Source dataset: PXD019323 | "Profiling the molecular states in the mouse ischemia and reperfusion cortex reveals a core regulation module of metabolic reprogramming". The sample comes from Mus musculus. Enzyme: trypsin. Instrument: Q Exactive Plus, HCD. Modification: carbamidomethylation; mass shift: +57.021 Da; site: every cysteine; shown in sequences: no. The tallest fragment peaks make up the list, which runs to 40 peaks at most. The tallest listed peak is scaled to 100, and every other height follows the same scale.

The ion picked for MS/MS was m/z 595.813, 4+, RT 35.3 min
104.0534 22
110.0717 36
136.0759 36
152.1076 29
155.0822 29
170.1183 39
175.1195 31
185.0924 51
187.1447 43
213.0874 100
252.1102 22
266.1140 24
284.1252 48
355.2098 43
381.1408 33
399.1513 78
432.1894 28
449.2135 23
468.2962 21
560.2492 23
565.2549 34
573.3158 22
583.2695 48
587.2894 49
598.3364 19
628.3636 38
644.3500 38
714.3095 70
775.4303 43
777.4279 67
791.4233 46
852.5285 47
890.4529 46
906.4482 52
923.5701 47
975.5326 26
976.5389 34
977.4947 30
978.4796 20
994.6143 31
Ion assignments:
714.31: b7
777.43: y14²⁺
583.27: b6
923.57: y8
852.53: y7
355.21: y3
136.08: Y immonium
110.07: H immonium
565.25: b6-H2O
994.61: y9
432.19: PGYN internal
560.25: PGYNQ internal
104.05: M immonium
252.11: b3
468.30: y4
Best candidate: GGHMSLMLPGYNQAAGK[hydroxyisobutyryl]LLHAK
ID confidence: tentative, 40%
Measured neutral mass: 2379.223 Da